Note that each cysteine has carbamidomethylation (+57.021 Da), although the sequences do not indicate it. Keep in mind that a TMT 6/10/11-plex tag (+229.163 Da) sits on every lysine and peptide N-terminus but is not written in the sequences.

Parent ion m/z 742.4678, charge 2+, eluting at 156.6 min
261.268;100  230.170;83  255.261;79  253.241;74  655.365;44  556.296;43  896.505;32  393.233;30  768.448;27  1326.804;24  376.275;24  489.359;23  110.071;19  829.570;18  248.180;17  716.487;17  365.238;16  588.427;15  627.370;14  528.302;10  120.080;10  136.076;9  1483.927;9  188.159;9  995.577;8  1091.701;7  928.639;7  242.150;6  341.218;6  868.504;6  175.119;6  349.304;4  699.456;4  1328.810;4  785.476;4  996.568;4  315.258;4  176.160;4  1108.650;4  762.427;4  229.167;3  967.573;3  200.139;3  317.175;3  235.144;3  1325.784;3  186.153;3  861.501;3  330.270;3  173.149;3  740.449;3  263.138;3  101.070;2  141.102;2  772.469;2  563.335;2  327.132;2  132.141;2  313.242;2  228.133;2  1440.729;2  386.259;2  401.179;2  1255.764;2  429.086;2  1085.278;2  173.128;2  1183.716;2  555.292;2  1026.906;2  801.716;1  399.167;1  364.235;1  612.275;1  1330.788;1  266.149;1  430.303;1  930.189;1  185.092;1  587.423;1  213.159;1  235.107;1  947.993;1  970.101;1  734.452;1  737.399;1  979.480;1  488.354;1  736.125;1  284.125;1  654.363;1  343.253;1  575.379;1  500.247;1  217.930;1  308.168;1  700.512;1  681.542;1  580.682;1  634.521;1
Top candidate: YYVIQVLK (99%)
Modified residues: only the fixed ones
Formula: C67[13C]8H120N12[15N]2O16
Error: -0.4 ppm
Share of listed intensity explained: 49%
Backbone bonds with an ion: 7 of 7
Organism: Mytilus galloprovincialis
Measured neutral mass: 1482.921 Da
Fragment annotation: y1+ +K (376.275), y2+ +L (489.359), y3+ +V (588.427), y4+ +Q (716.487), y5+ +I (829.570), y6+ +V (928.639), y7+ +Y (1091.701), b1+ +Y (393.233), b2+ +Y (556.296), b3+ +V (655.365), b4+ +I (768.448), b5+ +Q (896.505), b6+ +V (995.577), b7+ +L (1108.650), y4-NH3+ (699.456), a1+ (365.238), a2+ (528.302), a3+ (627.370), a4+ (740.449), a6+ (967.573), precursor+ (1483.927), internal-VIQ (341.218), imm. Q (101.070), imm. Y (136.076), intact tag (230.170)

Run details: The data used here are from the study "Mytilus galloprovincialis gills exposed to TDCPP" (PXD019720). Sample from Mytilus galloprovincialis. Conditions of this sample: run type: fraction series; material: gills; mixed conditions: control, solvent control (acetone) and TDCPP 10 µg/L at 7 and 28 days; extract: high pH reversed-phase peptide fraction; fraction: fraction 8. Protein digestion was performed with trypsin. Data were collected on LTQ Orbitrap Elite.